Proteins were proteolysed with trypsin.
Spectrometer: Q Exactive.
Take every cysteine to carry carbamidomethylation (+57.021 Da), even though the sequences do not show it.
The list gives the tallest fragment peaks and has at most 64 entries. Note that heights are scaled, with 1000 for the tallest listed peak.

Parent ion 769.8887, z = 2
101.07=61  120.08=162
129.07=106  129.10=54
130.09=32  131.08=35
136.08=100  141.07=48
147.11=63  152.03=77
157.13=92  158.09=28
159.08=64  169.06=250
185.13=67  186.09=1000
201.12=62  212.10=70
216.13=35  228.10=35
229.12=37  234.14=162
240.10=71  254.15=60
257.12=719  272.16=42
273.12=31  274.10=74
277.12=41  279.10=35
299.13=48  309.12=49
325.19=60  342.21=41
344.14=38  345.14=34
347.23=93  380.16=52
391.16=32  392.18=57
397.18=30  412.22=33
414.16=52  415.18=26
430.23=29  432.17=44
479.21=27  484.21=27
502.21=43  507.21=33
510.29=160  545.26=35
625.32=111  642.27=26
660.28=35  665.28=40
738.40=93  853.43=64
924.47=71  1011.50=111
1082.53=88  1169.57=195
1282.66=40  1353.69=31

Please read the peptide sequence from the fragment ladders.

For the precursor at m/z 769.8887 in charge state 2+, the neutral mass is 1537.763 Da.

y series, reading in from the C-terminus, initial value water plus a proton (19.018):
y1 147.11: +128.09 = K
y2 234.14: +87.03 = S
y3 347.23: +113.09 = L/I
y4 510.29: +163.06 = Y
y5 625.32: +115.03 = D
y6 738.40: +113.08 = L/I
y7 853.43: +115.03 = D
y8 924.47: +71.04 = A
y9 1011.50: +87.03 = S
y10 1082.53: +71.03 = A
y11 1169.57: +87.04 = S
y12 1282.66: +113.09 = L/I
y13 1353.69: +71.03 = A
Whole peptide (MH+) minus the last y ion: 185.08 = a gap that could be A + N, or G + Q

From the N-terminus, the b series, with one proton (1.007) as its origin:
b2 186.09: +185.08 = a gap that could be A + N, or G + Q
b3 257.12: +71.03 = A

The steps fix [185.08]ALSASADLDYLSK, where a mass stands for residues that they leave open. Read L as L or I.

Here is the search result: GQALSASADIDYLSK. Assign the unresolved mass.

185.08: GQ, 185.080 by calculation
The peptide's calculated mass is 1537.762 Da.

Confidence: high, 99%
Annotated peaks: b2 186.09; b3 257.12; b2-NH3 169.06; y11 1169.57; y2 234.14; y4 510.29; y5 625.32; y9 1011.50; imm. Y 136.08; y6 738.40; y3 347.23; AL-CO internal 157.13; y10 1082.53; SAD internal 274.10; b3-NH3 240.10; y8 924.47; AL internal 185.13; SA internal 159.08; y7 853.43; y1 147.11; LS internal 201.12; imm. Q 101.07; ALS-H2O internal 254.15; IDY internal 392.18; y1-H2O 129.10; SA-H2O internal 141.07; ALS internal 272.16; y12 1282.66; DID internal 344.14; DI internal 229.12; DY internal 279.10; y2-H2O 216.13; SA-CO internal 131.08; ASAD internal 345.14; DIDY internal 507.21; y1-NH3 130.09; y13 1353.69; a2 158.09; DYLS internal 479.21; ADID internal 415.18